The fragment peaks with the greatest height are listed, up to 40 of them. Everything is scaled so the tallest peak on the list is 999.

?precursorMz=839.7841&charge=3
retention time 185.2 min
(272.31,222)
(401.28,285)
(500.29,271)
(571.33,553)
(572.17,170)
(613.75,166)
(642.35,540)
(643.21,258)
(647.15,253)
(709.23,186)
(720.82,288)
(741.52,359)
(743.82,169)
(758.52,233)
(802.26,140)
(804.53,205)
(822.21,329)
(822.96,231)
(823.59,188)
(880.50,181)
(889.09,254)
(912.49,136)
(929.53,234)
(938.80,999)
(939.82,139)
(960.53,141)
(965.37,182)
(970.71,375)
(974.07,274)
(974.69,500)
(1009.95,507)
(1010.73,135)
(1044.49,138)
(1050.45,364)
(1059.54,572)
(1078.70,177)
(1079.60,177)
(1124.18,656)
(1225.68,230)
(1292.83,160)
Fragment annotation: y2 (272.31) | y3 (401.28) | y4 (500.29) | y5 (571.33) | y6 (642.35) | y7 (741.52) | y12 (1292.83) | y12^2 (647.15) | y13^2 (720.82) | y18^2 (970.71) | b10 (1078.70) | b11 (1225.68) | b11^2 (613.75) | b16^2 (889.09) | b17^2 (938.80) | b18^2 (974.07) | b19^2 (1009.95) | b20^2 (1059.54) | b15-18^2 (823.59) | b17-18^2 (929.53) | y5 M+1 (572.17) | y6 M+1 (643.21)
Peptide call: DLHDPSLQTAFPLLDLVAAVEPR [90%]
PTMs: none
Explained intensity: 63%
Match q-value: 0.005
Organism: Paratrimastix pyriformis
Observed mass: 2516.330 Da

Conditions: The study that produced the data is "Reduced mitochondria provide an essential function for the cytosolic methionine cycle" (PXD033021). The sample is from Paratrimastix pyriformis. Conditions of this sample: material: cells; tmt channels: differential centrifugation subcellular fractions (LOPIT). The proteins were cleaved with trypsin. For these measurements the instrument was Orbitrap Fusion and fragmentation was done by CID. MS2 resolution: low (0.5 m/z tolerance).